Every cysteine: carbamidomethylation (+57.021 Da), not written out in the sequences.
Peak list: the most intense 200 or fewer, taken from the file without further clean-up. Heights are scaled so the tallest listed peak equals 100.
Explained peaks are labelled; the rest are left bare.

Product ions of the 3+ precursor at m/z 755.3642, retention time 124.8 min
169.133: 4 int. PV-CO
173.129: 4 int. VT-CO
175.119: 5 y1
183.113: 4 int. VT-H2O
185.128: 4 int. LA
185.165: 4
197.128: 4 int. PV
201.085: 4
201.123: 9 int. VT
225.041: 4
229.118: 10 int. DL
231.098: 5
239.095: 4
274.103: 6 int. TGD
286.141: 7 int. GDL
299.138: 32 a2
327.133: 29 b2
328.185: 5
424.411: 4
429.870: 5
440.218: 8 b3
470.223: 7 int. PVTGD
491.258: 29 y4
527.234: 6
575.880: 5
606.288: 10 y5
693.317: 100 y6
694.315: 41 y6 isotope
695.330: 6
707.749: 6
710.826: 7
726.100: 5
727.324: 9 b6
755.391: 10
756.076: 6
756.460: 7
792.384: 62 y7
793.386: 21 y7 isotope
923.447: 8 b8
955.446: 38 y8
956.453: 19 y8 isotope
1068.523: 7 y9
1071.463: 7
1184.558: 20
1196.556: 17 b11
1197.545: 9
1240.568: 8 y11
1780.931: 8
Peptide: YYLATDPVTGDLYVSDTNTR (confidence 99%)
PTMs: none
Theoretical neutral mass: 2263.0645 Da
Share of listed intensity explained: 78%
Backbone bonds with an ion: 12 of 19
Taxon: Homo sapiens
Measured neutral mass: 2263.071 Da

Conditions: The sample originates from Homo sapiens. Conditions of this sample: strain: OVCAR433; material: exosomes from cell culture; health: epithelial ovarian cancer; method: Q Exactive LC-MS/MS. Enzymatic digestion was performed using trypsin. Fragment ions were generated by HCD.